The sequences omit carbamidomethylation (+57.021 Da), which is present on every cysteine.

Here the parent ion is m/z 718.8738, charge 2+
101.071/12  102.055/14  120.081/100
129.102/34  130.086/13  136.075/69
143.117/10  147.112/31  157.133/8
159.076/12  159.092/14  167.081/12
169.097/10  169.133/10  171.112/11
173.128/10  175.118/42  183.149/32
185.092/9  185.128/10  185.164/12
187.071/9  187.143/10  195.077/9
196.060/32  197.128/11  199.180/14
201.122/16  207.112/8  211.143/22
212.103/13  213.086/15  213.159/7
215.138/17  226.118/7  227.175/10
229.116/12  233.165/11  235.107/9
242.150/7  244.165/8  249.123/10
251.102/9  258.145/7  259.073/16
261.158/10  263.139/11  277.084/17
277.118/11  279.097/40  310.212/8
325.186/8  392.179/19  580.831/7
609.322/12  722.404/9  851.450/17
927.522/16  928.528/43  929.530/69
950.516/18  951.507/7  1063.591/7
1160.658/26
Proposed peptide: EM(+15.99)PLVELSEFVK (prob. 0.99)
PTMs: oxidation on M2 | Chemical formula: C65H105N13O21S | Matched intensity: 31% | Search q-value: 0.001 | Neutral mass: 1435.733 Da
Identified fragments:
147.112 y(1)
609.322 y(5)
722.404 y(6)
851.450 y(7)
950.516 y(8)
1063.591 y(9)
1160.658 y(10)
580.831 y(10) 2+
277.084 b(2)
129.102 y(1)-H2O
130.086 y(1)-NH3
213.086 b(2)-CH4SO
259.073 b(2)-H2O
102.055 a(1)
310.212 PLV internal
120.081 F immonium

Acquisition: Proteins were digested with trypsin. For these measurements the instrument was Q Exactive HF.